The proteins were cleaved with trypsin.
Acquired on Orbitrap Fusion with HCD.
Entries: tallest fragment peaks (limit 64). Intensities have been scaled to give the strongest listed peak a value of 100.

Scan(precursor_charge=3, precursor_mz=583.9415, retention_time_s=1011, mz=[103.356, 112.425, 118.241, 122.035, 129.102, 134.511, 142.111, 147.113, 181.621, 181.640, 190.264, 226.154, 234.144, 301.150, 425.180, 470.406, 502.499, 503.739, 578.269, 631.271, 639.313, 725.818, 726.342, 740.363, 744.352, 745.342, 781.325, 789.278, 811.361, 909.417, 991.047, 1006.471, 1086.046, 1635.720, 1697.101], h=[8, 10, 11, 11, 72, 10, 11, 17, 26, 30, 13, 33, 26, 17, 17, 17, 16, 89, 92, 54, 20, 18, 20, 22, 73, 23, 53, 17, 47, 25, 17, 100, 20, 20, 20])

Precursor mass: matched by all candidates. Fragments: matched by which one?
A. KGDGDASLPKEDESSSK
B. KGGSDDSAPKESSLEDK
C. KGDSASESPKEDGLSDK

Answer: A
A count of matched b and y ions gives 11 for A, 2 for B and 3 for C.

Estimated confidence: secure
Fragment matches: 1006.47 y9, 578.27 precursor-17^3+, 503.74 y9^2+, 744.35 b8, 129.10 y1-18, 631.27 b7, 781.33 y7, 811.36 y16^2+, 226.15 int PK, 234.14 y2, 909.42 y8, 726.34 b8-18, 639.31 y12^2+, 301.15 b3, 147.11 y1